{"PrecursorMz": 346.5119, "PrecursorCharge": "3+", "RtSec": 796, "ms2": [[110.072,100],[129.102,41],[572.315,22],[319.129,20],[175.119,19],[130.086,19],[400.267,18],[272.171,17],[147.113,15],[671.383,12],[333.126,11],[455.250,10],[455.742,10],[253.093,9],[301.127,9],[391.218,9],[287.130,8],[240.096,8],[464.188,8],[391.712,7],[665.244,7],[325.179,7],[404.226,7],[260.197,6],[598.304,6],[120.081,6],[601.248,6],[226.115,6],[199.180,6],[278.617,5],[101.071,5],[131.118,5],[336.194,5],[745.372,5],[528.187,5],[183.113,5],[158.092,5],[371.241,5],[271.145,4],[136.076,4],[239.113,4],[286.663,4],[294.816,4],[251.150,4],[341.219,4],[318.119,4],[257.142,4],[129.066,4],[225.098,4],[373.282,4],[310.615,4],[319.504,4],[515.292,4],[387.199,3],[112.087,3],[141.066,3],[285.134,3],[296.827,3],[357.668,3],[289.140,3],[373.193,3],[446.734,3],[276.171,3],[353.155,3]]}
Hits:
#1 HDM[Oxidation]QHLLK (almost certain, 99%)
Theoretical neutral mass: 1036.5124 Da
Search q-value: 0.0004
Measured neutral mass: 1036.514 Da
Assignments: 101.071 = imm(Q), 110.072 = imm(H), 129.102 = y1-H2O, 130.086 = y1-NH3, 147.113 = y1, 225.098 = a2, 253.093 = b2, 260.197 = y2, 325.179 = prec-CH4SO+++, 333.126 = b5++, 373.282 = y3, 464.188 = b4-CH4SO, 528.187 = b4, 601.248 = b5-CH4SO, 665.244 = b5

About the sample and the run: Cleavage enzyme: trypsin. Instrument and fragmentation method: Q Exactive HF, HCD.